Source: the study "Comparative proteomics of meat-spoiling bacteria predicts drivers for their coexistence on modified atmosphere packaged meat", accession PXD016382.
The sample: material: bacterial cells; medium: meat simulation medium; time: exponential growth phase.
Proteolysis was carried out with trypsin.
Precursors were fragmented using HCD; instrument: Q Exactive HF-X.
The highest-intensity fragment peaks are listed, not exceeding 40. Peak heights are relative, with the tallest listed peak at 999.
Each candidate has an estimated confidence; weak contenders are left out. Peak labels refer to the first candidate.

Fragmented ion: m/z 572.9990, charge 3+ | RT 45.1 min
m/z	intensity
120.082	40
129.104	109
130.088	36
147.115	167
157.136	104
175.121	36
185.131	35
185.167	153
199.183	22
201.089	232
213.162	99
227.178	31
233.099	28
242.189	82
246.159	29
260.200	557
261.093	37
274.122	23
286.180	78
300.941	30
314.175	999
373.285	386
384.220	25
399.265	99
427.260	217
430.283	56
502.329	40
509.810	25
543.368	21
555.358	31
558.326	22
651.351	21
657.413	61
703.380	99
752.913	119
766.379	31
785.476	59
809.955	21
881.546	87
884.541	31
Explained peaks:
175.12  y1
558.33  y4
881.55  y7
509.81  y8(2+)
703.38  y12(2+)
752.91  y13(2+)
213.16  b2
399.27  b4
651.35  y11-NH3(2+)
185.17  a2
120.08  Imm-F
Match: VLVSQGDHPLLFHVR
Confidence: 99%
Mods: none
Formula: C79H125N23O20
Precursor mass error: +16.3 ppm
Intensity explained: 18%
Bonds covered: 7 of 14
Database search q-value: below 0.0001
Observed mass: 1715.975 Da
Likely co-fragmented peptide: EMVQNIAALR [z=2] - b2 261.09, y4 430.28, y5 543.37, y6 657.41, y7 785.48, y8 884.54